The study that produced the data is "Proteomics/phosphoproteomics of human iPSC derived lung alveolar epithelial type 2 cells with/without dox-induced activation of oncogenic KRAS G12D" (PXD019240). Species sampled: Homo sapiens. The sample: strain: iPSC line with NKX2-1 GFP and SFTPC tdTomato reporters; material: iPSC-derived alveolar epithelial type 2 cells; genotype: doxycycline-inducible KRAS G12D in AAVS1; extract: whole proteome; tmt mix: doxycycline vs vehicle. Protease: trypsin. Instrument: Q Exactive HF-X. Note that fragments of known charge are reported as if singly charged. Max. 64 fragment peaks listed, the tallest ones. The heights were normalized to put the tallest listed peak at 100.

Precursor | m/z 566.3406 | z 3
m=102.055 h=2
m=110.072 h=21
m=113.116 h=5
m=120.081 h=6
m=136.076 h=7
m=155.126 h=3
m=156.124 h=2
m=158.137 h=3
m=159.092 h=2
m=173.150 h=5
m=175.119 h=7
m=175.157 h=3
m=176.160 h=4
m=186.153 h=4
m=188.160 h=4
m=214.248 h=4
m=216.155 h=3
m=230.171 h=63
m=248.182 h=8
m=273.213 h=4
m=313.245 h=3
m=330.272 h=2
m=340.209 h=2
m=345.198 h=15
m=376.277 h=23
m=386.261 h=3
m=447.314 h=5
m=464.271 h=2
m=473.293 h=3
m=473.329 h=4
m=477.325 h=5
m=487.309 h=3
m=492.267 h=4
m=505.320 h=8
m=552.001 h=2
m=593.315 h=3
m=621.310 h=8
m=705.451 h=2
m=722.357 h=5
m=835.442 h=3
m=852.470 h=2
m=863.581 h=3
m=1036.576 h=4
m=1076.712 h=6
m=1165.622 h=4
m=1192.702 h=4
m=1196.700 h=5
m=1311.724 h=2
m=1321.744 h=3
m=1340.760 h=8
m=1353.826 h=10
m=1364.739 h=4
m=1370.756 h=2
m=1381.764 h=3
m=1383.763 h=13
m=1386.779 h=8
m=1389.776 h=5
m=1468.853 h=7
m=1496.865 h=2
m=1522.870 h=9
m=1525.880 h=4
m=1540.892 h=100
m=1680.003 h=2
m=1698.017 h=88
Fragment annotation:
ion	m/z
Imm-E	102.055
Imm-F	120.081
intact tag	230.171
b1	345.198
y1	376.277
a2	464.271
y2-H2O	487.309
b2	492.267
y2	505.320
a3	593.315
b3	621.310
b4	722.357
b5	835.442
y5	1076.712
b6	1192.702
b7	1321.744
Plausible peptides:
1. [+229.1629]-DFETLK[+229.1629]EK[+229.1629] [0.99]
Modified residues: a TMT 6/10/11-plex tag on the N-terminus, a TMT 6/10/11-plex tag on K6 and a TMT 6/10/11-plex tag on K8
Calculated monoisotopic mass: 1696.0016 Da
Mass error: -0.9 ppm
Matched intensity: 28%
Bonds covered: 7 of 7
Protein: CTTNBP2 N-terminal-like protein (CTTNBP2NL, Q9P2B4)
Species: Homo sapiens
Residues whose order the peaks leave open: none